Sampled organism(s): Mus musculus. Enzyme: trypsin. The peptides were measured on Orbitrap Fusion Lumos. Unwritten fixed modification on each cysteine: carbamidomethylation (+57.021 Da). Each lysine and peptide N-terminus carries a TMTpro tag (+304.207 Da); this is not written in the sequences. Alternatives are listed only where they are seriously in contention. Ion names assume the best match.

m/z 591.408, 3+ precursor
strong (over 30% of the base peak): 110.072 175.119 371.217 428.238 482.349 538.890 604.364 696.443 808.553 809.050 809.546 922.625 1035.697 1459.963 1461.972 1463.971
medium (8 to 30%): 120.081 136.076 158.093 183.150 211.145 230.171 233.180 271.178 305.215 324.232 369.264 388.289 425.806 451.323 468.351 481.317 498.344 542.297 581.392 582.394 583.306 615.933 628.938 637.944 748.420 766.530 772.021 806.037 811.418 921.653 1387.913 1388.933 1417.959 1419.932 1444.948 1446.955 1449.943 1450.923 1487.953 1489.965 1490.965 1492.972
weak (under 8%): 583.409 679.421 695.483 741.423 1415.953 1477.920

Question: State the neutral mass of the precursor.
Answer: In daltons, 1771.202, from (m/z − 1.00728) × 3.

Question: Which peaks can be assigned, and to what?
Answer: 175.119 [y1] | 696.443 [y6] | 538.890 [b4^2+] | 482.349 [b3^2+] | 1035.697 [y9] | 425.806 [b2^2+] | 637.944 [b6^2+] | 498.344 [y4] | 481.317 [y4-NH3] | 369.264 [b1^2+] | 305.215 [tag ion] | 158.093 [y1-NH3] | 271.178 [y2-NH3] | 628.938 [b6-H2O^2+] | 324.232 [LLP internal] | 679.421 [y6-NH3]

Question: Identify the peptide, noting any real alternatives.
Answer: KLLLPTPLLR, probability 99%

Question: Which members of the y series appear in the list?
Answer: y1, y4, y6 and y9.

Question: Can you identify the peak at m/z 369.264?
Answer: The ion b1^2+ accounts for m/z 369.264: the first residue (K), charge 2+.

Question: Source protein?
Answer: Isoform 2 of Phospholipid phosphatase-related protein type 2 (Plppr2, Q8VCY8-2), residues 413 to 422; number of other genes with the same peptide: 1.